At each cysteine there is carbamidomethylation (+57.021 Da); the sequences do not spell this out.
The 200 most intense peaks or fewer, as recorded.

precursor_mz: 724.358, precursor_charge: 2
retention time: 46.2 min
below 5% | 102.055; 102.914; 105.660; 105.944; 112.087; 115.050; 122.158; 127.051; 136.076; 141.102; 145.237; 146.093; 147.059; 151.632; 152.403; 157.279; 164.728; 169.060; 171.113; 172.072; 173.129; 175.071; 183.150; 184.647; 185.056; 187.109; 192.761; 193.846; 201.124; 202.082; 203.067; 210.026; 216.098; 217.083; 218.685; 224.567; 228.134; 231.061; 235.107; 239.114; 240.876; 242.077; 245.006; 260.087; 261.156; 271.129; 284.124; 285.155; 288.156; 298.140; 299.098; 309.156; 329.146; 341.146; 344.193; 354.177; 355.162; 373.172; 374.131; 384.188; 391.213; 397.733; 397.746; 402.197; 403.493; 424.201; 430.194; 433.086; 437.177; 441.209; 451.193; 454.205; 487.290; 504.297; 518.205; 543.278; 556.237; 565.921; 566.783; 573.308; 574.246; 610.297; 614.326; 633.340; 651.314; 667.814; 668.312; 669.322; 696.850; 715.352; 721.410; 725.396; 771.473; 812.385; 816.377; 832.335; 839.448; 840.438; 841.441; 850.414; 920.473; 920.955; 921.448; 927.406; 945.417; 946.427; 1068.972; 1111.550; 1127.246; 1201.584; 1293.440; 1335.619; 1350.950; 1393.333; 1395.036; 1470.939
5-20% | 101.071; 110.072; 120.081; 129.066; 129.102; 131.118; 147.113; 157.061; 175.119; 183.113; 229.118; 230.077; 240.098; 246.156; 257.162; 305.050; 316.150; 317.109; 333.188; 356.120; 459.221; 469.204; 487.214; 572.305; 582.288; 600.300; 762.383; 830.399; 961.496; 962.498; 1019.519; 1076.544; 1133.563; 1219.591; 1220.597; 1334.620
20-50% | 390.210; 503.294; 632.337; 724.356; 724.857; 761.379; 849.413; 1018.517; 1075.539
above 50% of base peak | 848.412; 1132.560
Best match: LN[+0.9840]SGGGLSEELGSAR
Estimated probability: 99%
Other possibilities: none
Modified residues: deamidation on N2
Calculated monoisotopic mass: 1446.6951 Da
Intensity explained: 77%
From protein: Histone-lysine N-methyltransferase EHMT2 (EHMT2, Q96KQ7)
Residues: 230-244
Taxon: Homo sapiens
Assigned peaks: imm. E (102.055) | imm. R-NH3 (112.087) | int. GG (115.050) | int. GL (171.113) | int. GGG (172.072) | int. N[+0.9840]S-CO (175.071) | y1 (175.119) | int. N[+0.9840]S-H2O (185.056) | a2 (201.124) | int. SGG (202.082) | int. N[+0.9840]S (203.067) | int. GSA (216.098) | int. SE (217.083) | int. GGL (228.134) | b2 (229.118) | int. N[+0.9840]SG-H2O (242.077) | y2 (246.156) | int. N[+0.9840]SG (260.087) | int. GGGL (285.155) | a3 (288.156) | b3-H2O (298.140) | b3 (316.150) | int. N[+0.9840]SGG (317.109) | y3 (333.188) | b4-H2O (355.162) | b4 (373.172) | y4 (390.210) | y4 M+1 (391.213) | a5 (402.197) | b5 (430.194) | a6 (459.221) | b6-H2O (469.204) | b6 (487.214) | y5 (503.294) | y5 M+1 (504.297) | y12²⁺ (566.783) | a7 (572.305) | a7 M+1 (573.308) | b7-H2O (582.288) | b7 (600.300) | y13²⁺ (610.297) | y6-H2O (614.326) | y6 (632.337) | y6 M+1 (633.340) | y14²⁺ (667.814) | y14²⁺ M+1 (668.312) | b8-H2O (669.322) | parent-H2O²⁺ (715.352) | parent²⁺ (724.356) | parent²⁺ M+1 (724.857) | y7 (761.379) | y7 M+1 (762.383) | b9 (816.377) | y8-H2O (830.399) | y8 (848.412) | y8 M+1 (849.413) | y8 M+2 (850.414) | b10-H2O (927.406) | b10 (945.417) | b10 M+1 (946.427) | y9 (961.496) | y9 M+1 (962.498) | y10 (1018.517) | y10 M+1 (1019.519) | y11 (1075.539) | y11 M+1 (1076.544) | y12 (1132.560) | y12 M+1 (1133.563) | y13-H2O (1201.584) | y13 (1219.591) | y13 M+1 (1220.597) | y14 (1334.620) | y14 M+1 (1335.619)

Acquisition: Sampled organism(s): Homo sapiens. enzyme=trypsin. Fragmentation technique: HCD.